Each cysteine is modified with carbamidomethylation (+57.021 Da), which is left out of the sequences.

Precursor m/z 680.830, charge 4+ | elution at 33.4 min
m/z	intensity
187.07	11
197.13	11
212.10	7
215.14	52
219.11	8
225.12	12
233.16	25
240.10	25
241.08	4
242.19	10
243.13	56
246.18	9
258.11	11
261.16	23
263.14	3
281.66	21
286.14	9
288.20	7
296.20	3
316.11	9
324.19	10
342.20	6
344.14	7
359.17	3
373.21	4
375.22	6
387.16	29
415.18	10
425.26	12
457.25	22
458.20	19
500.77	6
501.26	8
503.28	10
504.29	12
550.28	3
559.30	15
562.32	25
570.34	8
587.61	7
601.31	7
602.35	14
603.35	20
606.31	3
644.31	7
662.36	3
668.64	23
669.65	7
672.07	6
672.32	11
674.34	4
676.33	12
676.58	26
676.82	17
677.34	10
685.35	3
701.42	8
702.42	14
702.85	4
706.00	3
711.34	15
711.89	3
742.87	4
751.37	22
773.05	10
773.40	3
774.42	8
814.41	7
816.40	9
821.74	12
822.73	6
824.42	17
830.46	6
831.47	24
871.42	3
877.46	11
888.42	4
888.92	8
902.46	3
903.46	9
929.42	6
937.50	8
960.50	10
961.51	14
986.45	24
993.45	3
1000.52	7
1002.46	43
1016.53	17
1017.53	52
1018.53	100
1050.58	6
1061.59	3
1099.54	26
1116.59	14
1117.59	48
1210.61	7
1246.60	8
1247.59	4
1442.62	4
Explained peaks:
y16^2	1002.46
b3-18	387.16
precursor-17^4	676.58
y4	562.32
b2-18	240.10
y16^3	668.64
y12^2	751.37
y4^2	281.66
b4-18	458.20
y6	824.42
y17^3	711.34
y20^3	821.74
precursor-18^4	676.33
y3	425.26
b2	258.11
y5	677.34
y12^3	501.26
y7	937.50
y2	288.20
y9	1210.61
y8	1050.58
y11^2	702.85
b2-17	241.08
y10^2	674.34
y12-17^2	742.87
y14^2	888.42
y16-18^2	993.45
Likeliest peptide: EQFALKPMNCPGHCLIFDHHIR [99%]
PTMs: only the fixed ones | Monoisotopic mass: 2719.2934 Da | Explained intensity: 29% | Cleavages seen: 15 of 21 | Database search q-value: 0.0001 | Neutral mass: 2719.291 Da
Likely interfering peptide: ELVGEEVVQEVK (2+, m/z 679.36): b2 243.13, y2 246.18, b3 342.20, y3 375.22, y4 503.28, y5 602.35, y6 701.42, y7 830.46

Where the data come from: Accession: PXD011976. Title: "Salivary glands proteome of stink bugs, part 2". The sample is from Nezara viridula. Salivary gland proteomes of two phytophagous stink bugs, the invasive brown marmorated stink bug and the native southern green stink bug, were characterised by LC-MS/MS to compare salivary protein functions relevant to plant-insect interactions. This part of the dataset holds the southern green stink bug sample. Conditions of this sample: material: salivary glands; sex and stage: mature female; extract: soluble protein extract, trypsin digest. Protein cleavage by trypsin. The instrument in this experiment was Q Exactive Plus.